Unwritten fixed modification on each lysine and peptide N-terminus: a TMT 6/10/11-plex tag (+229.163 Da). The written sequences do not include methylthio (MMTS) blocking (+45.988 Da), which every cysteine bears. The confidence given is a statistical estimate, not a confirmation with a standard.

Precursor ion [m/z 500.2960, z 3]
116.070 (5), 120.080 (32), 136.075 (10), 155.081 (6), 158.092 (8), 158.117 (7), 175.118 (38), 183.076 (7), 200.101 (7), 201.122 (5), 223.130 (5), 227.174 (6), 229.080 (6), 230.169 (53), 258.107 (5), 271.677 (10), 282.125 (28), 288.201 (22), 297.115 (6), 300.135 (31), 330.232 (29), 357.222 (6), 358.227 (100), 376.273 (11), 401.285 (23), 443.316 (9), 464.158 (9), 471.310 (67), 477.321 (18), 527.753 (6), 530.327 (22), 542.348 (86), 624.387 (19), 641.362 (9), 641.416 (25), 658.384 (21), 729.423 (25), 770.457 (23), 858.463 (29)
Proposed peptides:
1. QIAVEAQEILR, almost certain, 99%
Mass error: -3.7 ppm | Backbone bonds with an ion: 10 of 10 | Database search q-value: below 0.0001 | Precursor neutral mass: 1497.866 Da
Identified fragments:
- b1, 358.227
- b3, 542.348
- b2, 471.310
- cleaved tag, 230.169
- y1, 175.118
- a1, 330.232
- y7, 858.463
- b4, 641.416
- y6, 729.423
- y3, 401.285
- b5, 770.457
- y4, 530.327
- y2, 288.201
- y5, 658.384
- b4-NH3, 624.387
- y5-NH3, 641.362
- a2, 443.316
- y1-NH3, 158.092
- AQ internal, 200.101
- IL internal, 227.174
- QE internal, 258.107

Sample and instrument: The study covers Mus musculus and Rattus norvegicus. Protease: trypsin. Note that the instrument was Q Exactive HF.